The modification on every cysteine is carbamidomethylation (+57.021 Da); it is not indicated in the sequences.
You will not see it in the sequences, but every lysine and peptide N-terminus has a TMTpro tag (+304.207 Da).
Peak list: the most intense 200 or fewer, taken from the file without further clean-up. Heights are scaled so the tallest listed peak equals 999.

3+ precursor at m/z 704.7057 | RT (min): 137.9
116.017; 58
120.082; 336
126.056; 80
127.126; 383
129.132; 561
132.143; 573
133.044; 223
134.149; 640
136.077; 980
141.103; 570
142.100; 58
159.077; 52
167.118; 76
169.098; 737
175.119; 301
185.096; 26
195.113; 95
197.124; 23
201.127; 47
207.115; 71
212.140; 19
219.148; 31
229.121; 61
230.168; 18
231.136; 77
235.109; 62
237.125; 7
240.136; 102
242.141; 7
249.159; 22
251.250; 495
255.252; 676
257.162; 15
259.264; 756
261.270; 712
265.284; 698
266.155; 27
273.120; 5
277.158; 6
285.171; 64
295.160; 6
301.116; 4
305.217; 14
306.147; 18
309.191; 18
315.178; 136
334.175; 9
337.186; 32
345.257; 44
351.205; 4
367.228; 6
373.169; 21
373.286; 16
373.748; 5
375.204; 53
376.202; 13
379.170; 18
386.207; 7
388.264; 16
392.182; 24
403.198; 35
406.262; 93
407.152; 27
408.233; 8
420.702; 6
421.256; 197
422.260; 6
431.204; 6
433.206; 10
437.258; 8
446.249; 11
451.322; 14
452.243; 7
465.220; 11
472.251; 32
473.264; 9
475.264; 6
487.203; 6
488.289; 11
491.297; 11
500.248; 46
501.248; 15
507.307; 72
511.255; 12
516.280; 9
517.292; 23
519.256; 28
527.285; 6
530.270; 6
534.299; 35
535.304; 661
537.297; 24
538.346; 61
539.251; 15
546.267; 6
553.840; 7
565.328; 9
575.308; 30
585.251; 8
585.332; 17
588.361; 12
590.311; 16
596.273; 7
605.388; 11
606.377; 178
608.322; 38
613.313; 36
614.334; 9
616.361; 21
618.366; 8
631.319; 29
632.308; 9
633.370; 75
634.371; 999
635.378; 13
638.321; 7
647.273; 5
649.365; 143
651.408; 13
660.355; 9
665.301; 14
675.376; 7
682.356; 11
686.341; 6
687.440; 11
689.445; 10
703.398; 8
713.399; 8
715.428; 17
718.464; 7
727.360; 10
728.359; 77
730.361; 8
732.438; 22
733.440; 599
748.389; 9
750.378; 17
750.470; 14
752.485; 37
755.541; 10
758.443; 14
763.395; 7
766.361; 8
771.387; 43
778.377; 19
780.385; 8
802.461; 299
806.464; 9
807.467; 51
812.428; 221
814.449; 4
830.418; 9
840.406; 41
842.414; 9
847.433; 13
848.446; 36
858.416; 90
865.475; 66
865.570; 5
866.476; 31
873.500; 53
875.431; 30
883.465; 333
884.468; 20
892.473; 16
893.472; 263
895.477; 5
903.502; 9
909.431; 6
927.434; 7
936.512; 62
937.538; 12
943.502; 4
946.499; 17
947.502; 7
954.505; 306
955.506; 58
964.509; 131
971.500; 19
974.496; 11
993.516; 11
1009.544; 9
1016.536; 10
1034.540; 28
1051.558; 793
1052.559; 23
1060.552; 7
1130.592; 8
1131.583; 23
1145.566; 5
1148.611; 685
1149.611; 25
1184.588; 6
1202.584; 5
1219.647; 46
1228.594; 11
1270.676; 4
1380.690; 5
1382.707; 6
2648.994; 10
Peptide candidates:
  TEVVCAPPAAYIDFVR - almost certain
Modifications: only the fixed ones | Formula: C90[13C]7H151N21[15N]2O27S | Matched intensity: 65% | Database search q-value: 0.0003 | Residues whose order the peaks leave open: I12-D13, F14-V15
Fragment matches:
* 120.082 = immonium F
* 127.126 = reporter ion
* 129.132 = reporter ion
* 132.143 = reporter ion
* 133.044 = immonium C(cam)
* 134.149 = reporter ion
* 136.077 = immonium Y
* 141.103 = int(AP-CO)
* 167.118 = int(PP-CO)
* 169.098 = int(AP)
* 175.119 = y1
* 195.113 = int(PP)
* 235.109 = int(AY)
* 240.136 = int(PAA)
* 257.162 = y2-NH3
* 305.217 = whole tag
* 306.147 = int(AAY)
* 337.186 = int(APPA)
* 392.182 = int(YID)
* 403.198 = int(PAAY)
* 406.262 = b1
* 421.256 = y3
* 422.260 = y3 isotope
* 500.248 = int(PPAAY)
* 501.248 = int(PPAAY) isotope
* 507.307 = a2
* 516.280 = int(PAAYI)
* 517.292 = b2-H2O
* 519.256 = y4-NH3
* 535.304 = b2
* 539.251 = int(YIDF)
* 606.377 = a3
* 616.361 = b3-H2O
* 634.371 = b3
* 635.378 = b3 isotope
* 649.365 = y5
* 715.428 = b4-H2O
* 733.440 = b4
* 812.428 = y6
* 865.475 = a5
* 866.476 = a5 isotope
* 883.465 = y7
* 884.468 = y7 isotope
* 893.472 = b5
* 936.512 = a6
* 946.499 = b6-H2O
* 947.502 = b6-H2O isotope
* 954.505 = y8
* 955.506 = y8 isotope
* 964.509 = b6
* 1034.540 = y9-NH3
* 1051.558 = y9
* 1052.559 = y9 isotope
* 1130.592 = y10-H2O
* 1131.583 = y10-NH3
* 1148.611 = y10
* 1149.611 = y10 isotope
* 1219.647 = y11

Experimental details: The sample was obtained from Cricetulus griseus. Recorded for this sample: run type: fraction series; strain: CHO-K1 GS; material: cells; extract: tryptic peptides, high pH reversed-phase fraction; fraction: fraction 3. The proteins underwent trypsin digestion. Tandem mass spectra were obtained on timsTOF Pro.